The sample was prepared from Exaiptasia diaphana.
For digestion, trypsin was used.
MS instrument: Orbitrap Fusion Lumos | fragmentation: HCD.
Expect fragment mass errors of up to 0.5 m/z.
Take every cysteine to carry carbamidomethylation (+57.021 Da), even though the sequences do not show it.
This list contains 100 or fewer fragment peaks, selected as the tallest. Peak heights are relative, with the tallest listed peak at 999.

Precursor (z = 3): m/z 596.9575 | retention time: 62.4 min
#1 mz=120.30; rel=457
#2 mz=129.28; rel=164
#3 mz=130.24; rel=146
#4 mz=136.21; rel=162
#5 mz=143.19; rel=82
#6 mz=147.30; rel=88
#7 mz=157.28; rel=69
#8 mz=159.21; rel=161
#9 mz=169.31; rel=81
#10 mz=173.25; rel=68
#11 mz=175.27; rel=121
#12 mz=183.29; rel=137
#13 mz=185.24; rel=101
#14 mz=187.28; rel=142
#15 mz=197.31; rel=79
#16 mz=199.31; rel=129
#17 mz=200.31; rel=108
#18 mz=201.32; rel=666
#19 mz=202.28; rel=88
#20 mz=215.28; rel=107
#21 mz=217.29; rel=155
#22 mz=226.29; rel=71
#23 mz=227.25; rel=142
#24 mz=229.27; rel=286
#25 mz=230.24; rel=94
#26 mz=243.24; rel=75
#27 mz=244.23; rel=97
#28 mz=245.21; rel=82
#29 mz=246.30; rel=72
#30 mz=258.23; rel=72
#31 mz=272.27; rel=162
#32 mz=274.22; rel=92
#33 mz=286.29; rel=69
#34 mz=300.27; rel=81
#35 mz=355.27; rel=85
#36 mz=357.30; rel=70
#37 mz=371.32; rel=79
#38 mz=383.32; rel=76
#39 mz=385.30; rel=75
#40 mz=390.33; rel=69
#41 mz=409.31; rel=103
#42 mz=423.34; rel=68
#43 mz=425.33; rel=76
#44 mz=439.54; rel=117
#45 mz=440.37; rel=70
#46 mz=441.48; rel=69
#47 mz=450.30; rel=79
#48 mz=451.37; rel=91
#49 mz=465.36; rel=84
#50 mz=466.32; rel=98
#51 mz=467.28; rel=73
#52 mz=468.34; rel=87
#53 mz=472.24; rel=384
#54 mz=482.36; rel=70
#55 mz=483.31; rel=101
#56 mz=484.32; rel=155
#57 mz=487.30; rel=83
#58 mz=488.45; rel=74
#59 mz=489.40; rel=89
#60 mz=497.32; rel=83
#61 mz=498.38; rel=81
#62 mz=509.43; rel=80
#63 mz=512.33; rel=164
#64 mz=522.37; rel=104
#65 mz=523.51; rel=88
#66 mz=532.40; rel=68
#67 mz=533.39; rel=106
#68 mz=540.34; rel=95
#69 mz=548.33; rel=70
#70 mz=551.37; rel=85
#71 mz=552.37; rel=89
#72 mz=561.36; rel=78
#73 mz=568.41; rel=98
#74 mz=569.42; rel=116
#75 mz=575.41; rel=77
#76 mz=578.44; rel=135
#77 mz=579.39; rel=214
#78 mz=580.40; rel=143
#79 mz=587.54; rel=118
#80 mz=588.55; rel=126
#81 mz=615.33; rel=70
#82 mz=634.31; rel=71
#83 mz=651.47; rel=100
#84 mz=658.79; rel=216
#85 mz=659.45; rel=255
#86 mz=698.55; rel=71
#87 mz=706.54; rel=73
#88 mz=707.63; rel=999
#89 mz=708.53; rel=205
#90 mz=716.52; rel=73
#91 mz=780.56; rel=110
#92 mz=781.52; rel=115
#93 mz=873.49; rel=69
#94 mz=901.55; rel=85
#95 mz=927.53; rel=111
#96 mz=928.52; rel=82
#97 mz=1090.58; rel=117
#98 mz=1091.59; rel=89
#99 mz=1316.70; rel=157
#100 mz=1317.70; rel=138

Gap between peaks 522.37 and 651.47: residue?
With a residue mass of 129.04, glutamate (E) matches the gap of 129.10.

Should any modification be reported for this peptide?
Nope.

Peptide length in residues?
14 residues.

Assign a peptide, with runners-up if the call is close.
DIFPPEYFEELHPR (very high)

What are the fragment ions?
y11 2+ at 707.63; a2 at 201.32; immonium F at 120.30; y11 3+ at 472.24; b2 at 229.27; y10 2+ at 658.79; immonium Y at 136.21; y2 at 272.27; y10 at 1316.70; y10 isotope at 1317.70; y1 at 175.27; y8 at 1090.58; y7 at 927.53; y6 at 780.56; y4 at 522.37; y3 at 409.31; y5 at 651.47; y8 isotope at 1091.59; b5-H2O at 552.37; y7 isotope at 928.52; y11-H2O 2+ at 698.55; y1-H2O at 157.28

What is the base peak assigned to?
Ion y11 2+ is the peak at m/z 707.63: the last 11 residues (PPEYFEELHPR), charge 2+.

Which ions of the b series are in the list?
b2.

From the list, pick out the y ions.
y1, y2, y3, y4, y5, y6, y7, y8, y10 and y11.

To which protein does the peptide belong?
Peroxisomal multifunctional enzyme type 2 (A0A913Y5X7), residues 203 to 216.